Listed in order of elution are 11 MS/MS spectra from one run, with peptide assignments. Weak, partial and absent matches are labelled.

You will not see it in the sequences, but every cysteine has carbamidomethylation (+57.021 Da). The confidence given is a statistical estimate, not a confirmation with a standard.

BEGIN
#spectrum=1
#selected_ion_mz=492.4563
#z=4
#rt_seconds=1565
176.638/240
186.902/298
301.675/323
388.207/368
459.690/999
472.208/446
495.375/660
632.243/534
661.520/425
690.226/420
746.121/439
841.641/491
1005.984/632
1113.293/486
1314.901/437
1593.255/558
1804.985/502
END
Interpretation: SRGPTCNEFTGQCHCR, probability 0.60
Interpreted peaks:
459.690 y7++
472.208 y3
632.243 y4

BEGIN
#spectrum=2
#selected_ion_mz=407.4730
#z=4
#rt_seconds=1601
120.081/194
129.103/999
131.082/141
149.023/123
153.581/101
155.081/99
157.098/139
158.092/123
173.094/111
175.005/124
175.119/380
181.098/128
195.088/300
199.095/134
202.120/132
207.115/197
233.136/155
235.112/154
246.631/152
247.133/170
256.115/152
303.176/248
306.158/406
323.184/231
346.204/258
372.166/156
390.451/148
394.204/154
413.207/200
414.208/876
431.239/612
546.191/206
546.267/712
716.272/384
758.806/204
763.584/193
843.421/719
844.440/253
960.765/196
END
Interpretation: KGHVSFKPSLDQQR, probability 0.90
Interpreted peaks:
120.081 immonium F
153.581 b3-NH3++
158.092 y1-NH3
175.119 y1
195.088 internal GH
246.631 b5-NH3++
303.176 y2
306.158 b3-NH3
323.184 b3
413.207 y7-H2O++
414.208 y3-NH3
431.239 y3
546.267 y4
843.421 y7

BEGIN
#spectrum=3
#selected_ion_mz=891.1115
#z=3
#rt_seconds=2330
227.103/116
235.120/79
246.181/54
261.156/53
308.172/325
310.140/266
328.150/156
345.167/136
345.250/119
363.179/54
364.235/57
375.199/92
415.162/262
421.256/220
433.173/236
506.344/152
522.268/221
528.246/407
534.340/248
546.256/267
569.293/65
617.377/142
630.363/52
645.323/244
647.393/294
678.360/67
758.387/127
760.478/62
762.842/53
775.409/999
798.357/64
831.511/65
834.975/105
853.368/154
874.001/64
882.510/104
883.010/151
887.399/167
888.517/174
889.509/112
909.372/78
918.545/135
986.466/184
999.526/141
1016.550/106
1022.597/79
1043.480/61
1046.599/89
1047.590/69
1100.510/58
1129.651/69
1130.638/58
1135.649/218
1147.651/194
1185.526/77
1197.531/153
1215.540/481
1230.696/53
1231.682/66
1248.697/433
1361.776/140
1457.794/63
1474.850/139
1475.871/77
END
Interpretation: HPQPGPDSAVGGDPETIQLPGVFNNK, probability 0.99
Interpreted peaks:
235.120 b2
261.156 y2
310.140 internal PET-H2O
328.150 internal PET
345.167 b3-H2O
363.179 b3
375.199 y3
522.268 y4
569.293 internal PETIQ
678.360 y6
758.387 y7-NH3
762.842 b16-H2O++
775.409 y7
798.357 b8-H2O
887.399 b9
986.466 b10
999.526 y9-NH3
1016.550 y9
1043.480 b11
1100.510 b12
1129.651 y10
1197.531 b13-H2O
1215.540 b13
1230.696 y11

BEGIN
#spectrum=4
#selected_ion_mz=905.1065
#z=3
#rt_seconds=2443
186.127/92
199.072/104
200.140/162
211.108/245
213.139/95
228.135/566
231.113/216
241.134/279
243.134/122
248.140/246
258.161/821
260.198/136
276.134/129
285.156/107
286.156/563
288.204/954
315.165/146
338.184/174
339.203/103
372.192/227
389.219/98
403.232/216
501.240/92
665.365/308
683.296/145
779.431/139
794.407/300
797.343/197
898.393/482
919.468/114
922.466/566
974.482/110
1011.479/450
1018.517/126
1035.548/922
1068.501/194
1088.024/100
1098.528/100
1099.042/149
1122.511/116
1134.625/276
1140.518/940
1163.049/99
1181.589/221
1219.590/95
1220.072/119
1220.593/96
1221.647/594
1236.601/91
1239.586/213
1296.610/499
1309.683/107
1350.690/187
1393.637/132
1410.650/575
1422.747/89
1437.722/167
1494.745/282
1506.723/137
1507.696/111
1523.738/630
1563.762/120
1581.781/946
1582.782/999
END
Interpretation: QFLECAQNQGDLKLCEGFSEVLK, probability 0.90
Interpreted peaks:
248.140 a2
260.198 y2
276.134 b2
372.192 b3-NH3
389.219 b3
501.240 b4-NH3
779.431 y7
974.482 y17-NH3++
1018.517 y18++
1068.501 y9
1098.528 y19++
1163.049 y20++
1181.589 y10
1219.590 y21++
1309.683 y11

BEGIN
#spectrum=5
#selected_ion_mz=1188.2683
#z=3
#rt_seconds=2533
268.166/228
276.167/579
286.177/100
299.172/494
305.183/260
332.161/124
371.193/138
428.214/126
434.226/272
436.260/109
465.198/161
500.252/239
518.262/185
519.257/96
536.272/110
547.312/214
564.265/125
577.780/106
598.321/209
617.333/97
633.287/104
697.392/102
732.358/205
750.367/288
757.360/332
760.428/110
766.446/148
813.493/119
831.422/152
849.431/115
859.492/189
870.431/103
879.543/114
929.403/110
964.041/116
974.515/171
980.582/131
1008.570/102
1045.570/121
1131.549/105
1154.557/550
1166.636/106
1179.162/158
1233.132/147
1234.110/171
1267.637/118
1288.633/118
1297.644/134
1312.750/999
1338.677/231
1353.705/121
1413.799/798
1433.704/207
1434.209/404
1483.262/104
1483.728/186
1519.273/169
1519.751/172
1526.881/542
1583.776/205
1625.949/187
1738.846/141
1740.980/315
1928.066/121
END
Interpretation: VQAVEAVCLQSVQGELLGVEDALPKGDHTAGDTR, probability 0.90
Interpreted peaks:
276.167 y2
299.172 b3
371.193 internal AVEA
428.214 internal QAVE
465.198 y9++
519.257 y5
577.780 y11++
598.321 b6
697.392 b7
757.360 y7
929.403 y9
1131.549 y22-NH3++
1154.557 y11
1233.132 y24++
1267.637 y12
1288.633 y25-NH3++
1338.677 y13
1353.705 y26++
1433.704 y27++
1434.209 y27++ isotope
1483.262 y28++
1738.846 y17
Probable second peptide in the scan: VSVYSVDVITPLKDVNVIEGTK (2+), giving b3 286.177, y3 305.183, y4 434.226, b5 536.272, y5 547.312, b7 750.367, b8 849.431, y8 859.492, y9 974.515, y12 1312.750, y13 1413.799, y14 1526.881, y15 1625.949, y16 1740.980

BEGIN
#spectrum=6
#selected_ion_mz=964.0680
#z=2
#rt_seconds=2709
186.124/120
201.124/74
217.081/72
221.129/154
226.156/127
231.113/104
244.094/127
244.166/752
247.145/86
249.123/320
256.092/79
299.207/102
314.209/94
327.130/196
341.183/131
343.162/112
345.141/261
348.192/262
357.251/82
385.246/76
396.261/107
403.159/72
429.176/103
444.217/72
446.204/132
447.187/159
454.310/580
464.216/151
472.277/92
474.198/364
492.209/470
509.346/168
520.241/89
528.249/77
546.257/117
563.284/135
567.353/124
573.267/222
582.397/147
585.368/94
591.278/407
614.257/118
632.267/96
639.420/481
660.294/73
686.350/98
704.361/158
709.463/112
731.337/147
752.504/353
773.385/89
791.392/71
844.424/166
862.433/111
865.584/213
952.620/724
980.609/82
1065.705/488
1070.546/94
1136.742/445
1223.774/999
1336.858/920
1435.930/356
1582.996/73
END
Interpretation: AGDTFVLSAISILGKPLPK, probability 0.99
Interpreted peaks:
186.124 internal GK
201.124 internal LS
217.081 internal DT
221.129 internal TF-CO
226.156 y2-H2O
231.113 internal TF-H2O
244.094 b3
244.166 y2
247.145 internal FV
249.123 internal TF
299.207 internal LGK
314.209 internal ISI
327.130 b4-H2O
345.141 b4
348.192 internal TFV
357.251 y3
385.246 internal LSAI
396.261 internal LGKP
464.216 a5
474.198 b5-H2O
492.209 b5
563.284 a6
573.267 b6-H2O
582.397 y5
591.278 b6
639.420 y6
686.350 b7-H2O
704.361 b7
709.463 y14-H2O++
752.504 y7
773.385 b8-H2O
791.392 b8
844.424 b9-H2O
862.433 b9
865.584 y8
952.620 y9
1065.705 y10
1136.742 y11
1223.774 y12
1336.858 y13
1435.930 y14
1582.996 y15

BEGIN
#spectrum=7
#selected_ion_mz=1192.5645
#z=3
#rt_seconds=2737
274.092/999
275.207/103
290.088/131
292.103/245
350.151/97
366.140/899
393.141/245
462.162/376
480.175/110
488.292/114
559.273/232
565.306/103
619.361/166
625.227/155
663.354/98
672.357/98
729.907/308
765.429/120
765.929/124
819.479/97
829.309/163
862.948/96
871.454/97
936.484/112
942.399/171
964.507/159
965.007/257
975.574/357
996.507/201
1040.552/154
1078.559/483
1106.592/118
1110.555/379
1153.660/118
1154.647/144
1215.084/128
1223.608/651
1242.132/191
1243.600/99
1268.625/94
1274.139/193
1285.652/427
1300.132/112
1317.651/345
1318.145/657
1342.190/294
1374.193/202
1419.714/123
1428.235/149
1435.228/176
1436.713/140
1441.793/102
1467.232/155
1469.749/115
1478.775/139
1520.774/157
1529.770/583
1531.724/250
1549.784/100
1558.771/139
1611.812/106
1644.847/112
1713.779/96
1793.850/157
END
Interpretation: NDYSYWLSTPEPMPM(ox)SMAPITGDSIRPFISR, probability 0.55; or NDYSYWLSTPEPMPMSM(ox)APITGDSIRPFISR, probability 0.30
The peaks do not settle the modification site.
Interpreted peaks (best match):
393.141 b3
462.162 b4-H2O
480.175 b4
488.292 y8++
565.306 y10-H2O++
619.361 y5
625.227 b5-H2O
729.907 y13++
765.429 y14++
765.929 y14++ isotope
829.309 b6
942.399 b7
964.507 y18-CH4SO++
965.007 y18-CH4SO++ isotope
975.574 y8
996.507 y18++
1078.559 y20-CH4SO++
1110.555 y20++
1215.084 y22-NH3++
1223.608 y22++
1242.132 y23-CH4SO++
1274.139 y23++
1285.652 y24-CH4SO++
1317.651 y24++
1318.145 y24++ isotope
1342.190 y25-CH4SO++
1374.193 y25++
1435.228 y26-CH4SO++
1441.793 y13-NH3
1467.232 y26++

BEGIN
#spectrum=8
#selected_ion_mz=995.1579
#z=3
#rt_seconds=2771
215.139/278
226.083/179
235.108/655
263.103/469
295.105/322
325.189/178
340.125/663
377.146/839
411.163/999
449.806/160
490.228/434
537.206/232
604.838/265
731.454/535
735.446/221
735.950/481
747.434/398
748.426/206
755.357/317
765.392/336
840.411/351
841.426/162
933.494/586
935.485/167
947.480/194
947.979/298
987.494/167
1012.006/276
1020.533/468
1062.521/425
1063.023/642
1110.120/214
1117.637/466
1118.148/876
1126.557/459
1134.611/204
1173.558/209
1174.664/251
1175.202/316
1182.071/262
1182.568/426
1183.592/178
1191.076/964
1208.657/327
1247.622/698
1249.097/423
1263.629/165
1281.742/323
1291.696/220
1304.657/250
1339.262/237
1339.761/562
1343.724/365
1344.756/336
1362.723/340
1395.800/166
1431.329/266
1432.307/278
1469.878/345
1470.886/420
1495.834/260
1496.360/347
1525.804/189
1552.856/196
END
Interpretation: DFNLLEQTETLGIGYGCPEDSLISRR, probability 0.90
Interpreted peaks:
235.108 a2
263.103 b2
377.146 b3
490.228 b4
731.454 y6
755.357 y13++
840.411 y15++
947.480 y17++
947.979 y17++ isotope
1012.006 y18++
1062.521 y19++
1063.023 y19++ isotope
1126.557 y20++
1173.558 b10-H2O
1182.071 y21-H2O++
1182.568 y21-NH3++
1191.076 y21++
1247.622 y22++
1304.657 b11

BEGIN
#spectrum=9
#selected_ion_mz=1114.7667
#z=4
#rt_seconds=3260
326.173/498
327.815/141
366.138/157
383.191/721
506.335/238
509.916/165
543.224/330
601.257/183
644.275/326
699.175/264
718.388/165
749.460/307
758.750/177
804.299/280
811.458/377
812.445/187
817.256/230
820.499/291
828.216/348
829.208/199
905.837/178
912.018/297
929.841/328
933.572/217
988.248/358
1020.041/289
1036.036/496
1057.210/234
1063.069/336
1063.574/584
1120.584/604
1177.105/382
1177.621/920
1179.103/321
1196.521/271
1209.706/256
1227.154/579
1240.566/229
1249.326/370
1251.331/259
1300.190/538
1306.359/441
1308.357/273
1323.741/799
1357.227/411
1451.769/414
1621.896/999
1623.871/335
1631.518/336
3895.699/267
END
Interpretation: MCSCCECTCGPIDILFVLDSSESIGLQNFEIAKDFIVK, probability 0.90
Interpreted peaks:
326.173 internal PID
383.191 internal GPID
506.335 y4
699.175 b5
749.460 y6
811.458 y14++
820.499 y7
828.216 b6
933.572 y8
988.248 b7
1063.069 y19++
1063.574 y19++ isotope
1120.584 y20++
1177.105 y21++
1209.706 y10
1249.326 b9
1300.190 y23++
1306.359 b10
1323.741 y11
1451.769 y12
1621.896 y14
1631.518 b13

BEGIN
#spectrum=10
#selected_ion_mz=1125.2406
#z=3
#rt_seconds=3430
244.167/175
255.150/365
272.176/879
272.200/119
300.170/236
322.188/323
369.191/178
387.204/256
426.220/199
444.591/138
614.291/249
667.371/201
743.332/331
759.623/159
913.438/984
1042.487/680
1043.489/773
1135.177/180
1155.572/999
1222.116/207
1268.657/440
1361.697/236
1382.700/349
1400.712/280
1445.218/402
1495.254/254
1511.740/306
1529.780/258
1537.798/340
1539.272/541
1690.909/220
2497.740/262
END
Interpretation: WISVTTDEIRETVFSVQNLIEGLEYEFR, probability 0.90
Interpreted peaks:
272.176 a2
300.170 b2
322.188 y2
369.191 b3-H2O
387.204 b3
614.291 y4
743.332 y5
913.438 y7
1042.487 y8
1043.489 y8 isotope
1155.572 y9
1268.657 y10
1382.700 y11

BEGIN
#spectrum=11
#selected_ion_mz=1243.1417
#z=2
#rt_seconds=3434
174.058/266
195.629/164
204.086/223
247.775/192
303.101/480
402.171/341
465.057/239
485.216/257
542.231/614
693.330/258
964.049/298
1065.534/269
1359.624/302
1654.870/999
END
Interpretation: (ac)-MEVTGLSAPTVTVFISSSLNSFR, probability 0.60
Interpreted peaks:
174.058 b1
303.101 b2
402.171 b3
485.216 b4-H2O
542.231 b5-H2O
1654.870 y15

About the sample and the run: The sample material stems from Sus scrofa domesticus. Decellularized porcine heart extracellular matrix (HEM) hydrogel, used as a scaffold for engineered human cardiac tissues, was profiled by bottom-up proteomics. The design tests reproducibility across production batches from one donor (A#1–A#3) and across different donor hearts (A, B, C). Experimental condition: material: decellularized heart extracellular matrix hydrogel. The peptides come from proteins digested with trypsin. Tandem mass spectra were obtained on Q Exactive HF by means of HCD fragmentation.